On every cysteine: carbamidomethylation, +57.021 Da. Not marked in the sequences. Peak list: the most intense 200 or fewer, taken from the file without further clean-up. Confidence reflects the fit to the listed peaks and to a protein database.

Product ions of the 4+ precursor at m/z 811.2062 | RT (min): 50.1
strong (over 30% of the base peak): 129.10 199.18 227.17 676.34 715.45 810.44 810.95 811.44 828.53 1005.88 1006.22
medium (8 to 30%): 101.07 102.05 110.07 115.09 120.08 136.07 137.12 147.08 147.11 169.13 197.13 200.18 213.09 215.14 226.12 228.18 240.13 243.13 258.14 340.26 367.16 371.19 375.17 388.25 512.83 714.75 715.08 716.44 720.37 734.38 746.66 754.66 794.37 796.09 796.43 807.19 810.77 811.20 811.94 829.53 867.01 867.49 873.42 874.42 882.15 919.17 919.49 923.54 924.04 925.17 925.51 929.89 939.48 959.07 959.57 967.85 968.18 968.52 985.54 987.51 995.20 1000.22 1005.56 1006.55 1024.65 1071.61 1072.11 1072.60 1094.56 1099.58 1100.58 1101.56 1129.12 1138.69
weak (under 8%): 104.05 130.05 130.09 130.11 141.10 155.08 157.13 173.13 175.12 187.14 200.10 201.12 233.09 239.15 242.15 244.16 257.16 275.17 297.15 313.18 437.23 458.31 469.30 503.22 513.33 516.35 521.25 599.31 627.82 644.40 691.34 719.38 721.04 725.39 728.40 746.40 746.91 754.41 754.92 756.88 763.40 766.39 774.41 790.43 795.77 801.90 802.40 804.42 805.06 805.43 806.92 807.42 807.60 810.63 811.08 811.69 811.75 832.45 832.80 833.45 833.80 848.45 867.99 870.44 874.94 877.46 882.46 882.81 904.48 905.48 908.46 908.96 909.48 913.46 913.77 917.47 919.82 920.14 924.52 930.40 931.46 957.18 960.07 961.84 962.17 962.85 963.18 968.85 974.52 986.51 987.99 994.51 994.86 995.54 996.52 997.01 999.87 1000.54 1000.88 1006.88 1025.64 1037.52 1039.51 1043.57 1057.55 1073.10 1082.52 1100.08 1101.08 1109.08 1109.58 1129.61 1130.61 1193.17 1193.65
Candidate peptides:
1) LILEQMQKDPQALSEHLKNPVIAQKIQK as its M+1 isotope, probability 85%
2) something else, probability 15%
Bonds covered: 21 of 27
Neutral mass: 3240.796 Da (M+1 peak)
Order not fixed by the main ion series: P10-Q11, S14-H16, L17-K18, P20-V21
Fragment matches: 199.18 [a2], 227.17 [b2], 828.53 [y7], 129.10 [y1-H2O], 810.95 [p(4+)], 715.45 [y6], 1072.11 [y19(2+)+i], 110.07 [Imm-H], 829.53 [y7+i], 1005.56 [y26(3+)], 1099.58 [b9], 1024.65 [y9], 1100.58 [b9+i], 1071.61 [y19(2+)], 923.54 [y16(2+)], 101.07 [Imm-Q], 714.75 [y19(3+)], 512.83 [y9(2+)], 967.85 [y25(3+)], 959.57 [y17(2+)+i], 968.18 [y25(3+)+i], 867.01 [y15(2+)], 959.07 [y17(2+)], 1138.69 [y10], 811.20 [p(4+)+i], 388.25 [y3], 715.08 [y19(3+)+i], 371.19 [internal LEQ], 340.26 [b3], 147.11 [y1], 754.66 [y26(4+)+i], 258.14 [y2-NH3], 882.15 [y23(3+)], 102.05 [Imm-E], 200.18 [a2+i], 1129.12 [y20(2+)], 228.18 [b2+i], 746.91 [b13-NH3(2+)+i], 754.41 [y26(4+)], 130.09 [y1-NH3], 746.40 [b13-NH3(2+)], 931.46 [b16(2+)], 104.05 [Imm-M], 1129.61 [y20(2+)+i], 257.16 [y2-H2O], 275.17 [y2], 516.35 [y4], 297.15 [internal PQA], 513.33 [y9(2+)+i], 644.40 [y5], 728.40 [b6], 960.07 [y17(2+)+2i], 239.15 [y6(3+)], 130.11 [y1-H2O+i], 469.30 [b4], 1193.17 [y21(2+)], 1109.58 [b19(2+)+i], 754.92 [y26(4+)+2i], 313.18 [internal QAL], 503.22 [internal MQKD], 1109.08 [b19(2+)]

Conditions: The sample derives from Homo sapiens. Sample details: material: cell lysate; method: SILAC, Q Exactive; silac pair: MCF-10A vs MCF-7. The enzyme used for digestion was trypsin. Fragmentation was carried out by HCD.